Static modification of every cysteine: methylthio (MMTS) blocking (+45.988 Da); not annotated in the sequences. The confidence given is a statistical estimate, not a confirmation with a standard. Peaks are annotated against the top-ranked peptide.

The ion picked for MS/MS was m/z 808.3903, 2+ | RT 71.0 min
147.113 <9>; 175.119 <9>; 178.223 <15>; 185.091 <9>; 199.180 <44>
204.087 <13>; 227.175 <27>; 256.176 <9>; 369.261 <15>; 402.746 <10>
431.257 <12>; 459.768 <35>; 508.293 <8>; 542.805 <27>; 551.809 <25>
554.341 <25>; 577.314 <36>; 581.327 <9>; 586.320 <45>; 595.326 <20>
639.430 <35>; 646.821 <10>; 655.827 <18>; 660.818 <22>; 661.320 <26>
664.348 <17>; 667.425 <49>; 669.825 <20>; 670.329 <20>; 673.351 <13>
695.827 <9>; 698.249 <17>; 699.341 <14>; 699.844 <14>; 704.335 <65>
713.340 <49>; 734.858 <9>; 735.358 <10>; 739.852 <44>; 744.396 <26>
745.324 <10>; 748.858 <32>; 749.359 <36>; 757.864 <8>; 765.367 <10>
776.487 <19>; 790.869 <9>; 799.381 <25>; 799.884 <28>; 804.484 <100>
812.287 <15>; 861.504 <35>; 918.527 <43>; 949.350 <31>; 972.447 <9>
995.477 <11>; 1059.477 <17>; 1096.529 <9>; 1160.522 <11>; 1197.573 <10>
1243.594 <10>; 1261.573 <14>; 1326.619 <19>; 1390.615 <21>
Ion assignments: [(698.249, "y7"), (812.287, "y9 +GG"), (949.350, "y10 +H"), (256.176, "b2 +RV"), (369.261, "b3 +L"), (554.341, "b5 +GQ"), (667.425, "b6 +L"), (804.484, "b7 +H"), (861.504, "b8 +G"), (431.257, "b8 2+"), (918.527, "b9 +G"), (459.768, "b9 2+"), (508.293, "b10 2+ +P"), (551.809, "b11 2+ +S"), (595.326, "b12 2+ +S"), (669.825, "b13 2+ +C"), (713.340, "b14 2+ +S"), (748.858, "b15 2+ +A"), (542.805, "b11-H2O 2+"), (586.320, "b12-H2O 2+"), (660.818, "b13-H2O 2+"), (704.335, "b14-H2O 2+"), (739.852, "b15-H2O 2+"), (639.430, "a6"), (776.487, "a7"), (799.381, "prec-H2O 2+"), (185.091, "internal PS"), (661.320, "b13-H2O 2+ 13C"), (670.329, "b13 2+ 13C"), (749.359, "b15 2+ 13C"), (799.884, "prec-H2O 2+ 13C")]
ID: RVLGQLHGGPSSCSAT
Estimated probability: 99%
Molecular formula: C65H110N22O22S2
Theoretical neutral mass: 1614.7606 Da
Intensity explained: 66%
Cleavages seen: 13 of 15
Neutral mass: 1614.766 Da
Specificity: one end was not made by the enzyme

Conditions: The sample analysed here came from Mus musculus. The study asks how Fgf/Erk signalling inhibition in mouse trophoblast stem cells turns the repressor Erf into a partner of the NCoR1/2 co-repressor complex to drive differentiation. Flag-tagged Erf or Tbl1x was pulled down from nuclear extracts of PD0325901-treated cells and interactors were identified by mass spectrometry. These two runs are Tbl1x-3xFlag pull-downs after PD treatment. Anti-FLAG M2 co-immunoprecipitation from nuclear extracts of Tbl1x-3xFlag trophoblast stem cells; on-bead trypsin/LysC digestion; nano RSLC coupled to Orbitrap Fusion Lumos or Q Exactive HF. Conditions of this sample: strain: TSGFP trophoblast stem cell line; material: trophoblast stem cells; genotype: Tbl1x-3xFlag overexpression; treatment: PD0325901; dose: 3 µM; extract: anti-FLAG co-immunoprecipitation of nuclear extract, on-bead digest; method: Orbitrap Fusion Lumos. Enzymatic digestion was performed using trypsin. Ion dissociation was performed by HCD.